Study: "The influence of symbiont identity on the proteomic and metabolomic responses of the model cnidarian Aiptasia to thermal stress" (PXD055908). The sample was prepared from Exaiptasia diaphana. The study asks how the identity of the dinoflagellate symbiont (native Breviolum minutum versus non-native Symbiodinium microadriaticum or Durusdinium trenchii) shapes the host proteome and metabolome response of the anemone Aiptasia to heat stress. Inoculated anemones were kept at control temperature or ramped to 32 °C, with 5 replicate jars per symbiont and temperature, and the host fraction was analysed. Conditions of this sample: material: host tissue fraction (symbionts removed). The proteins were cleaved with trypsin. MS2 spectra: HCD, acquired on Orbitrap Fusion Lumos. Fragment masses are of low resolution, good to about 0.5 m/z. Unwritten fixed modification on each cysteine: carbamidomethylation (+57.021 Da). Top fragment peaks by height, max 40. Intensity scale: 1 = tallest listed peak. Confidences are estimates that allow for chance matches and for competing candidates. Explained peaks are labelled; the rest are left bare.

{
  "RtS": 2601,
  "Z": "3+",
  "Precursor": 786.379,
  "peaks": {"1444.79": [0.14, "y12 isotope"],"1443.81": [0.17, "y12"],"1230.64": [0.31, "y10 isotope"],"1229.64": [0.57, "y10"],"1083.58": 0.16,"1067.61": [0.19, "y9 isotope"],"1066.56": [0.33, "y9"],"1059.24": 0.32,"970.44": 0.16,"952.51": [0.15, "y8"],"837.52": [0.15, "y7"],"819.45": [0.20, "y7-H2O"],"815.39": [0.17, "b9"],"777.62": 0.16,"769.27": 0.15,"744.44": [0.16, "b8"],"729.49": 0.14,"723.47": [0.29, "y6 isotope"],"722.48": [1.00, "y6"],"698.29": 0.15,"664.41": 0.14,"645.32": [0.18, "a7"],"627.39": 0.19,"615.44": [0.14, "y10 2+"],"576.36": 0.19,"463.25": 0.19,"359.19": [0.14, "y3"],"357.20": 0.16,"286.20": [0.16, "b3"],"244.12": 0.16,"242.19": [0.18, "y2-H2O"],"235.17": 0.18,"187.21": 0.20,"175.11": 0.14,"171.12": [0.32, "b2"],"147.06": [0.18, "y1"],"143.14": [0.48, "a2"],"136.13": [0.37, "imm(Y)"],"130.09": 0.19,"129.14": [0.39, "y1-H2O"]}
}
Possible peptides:
1. VADDGSQAAVTIYNDDPHEVIK, probability 99%
Mods: none; Matched intensity: 68%; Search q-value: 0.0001; Precursor neutral mass: 2356.115 Da; Residues whose order the peaks leave open: V1-A2, D4-A8, T11-I12, P17-E19, V20-I21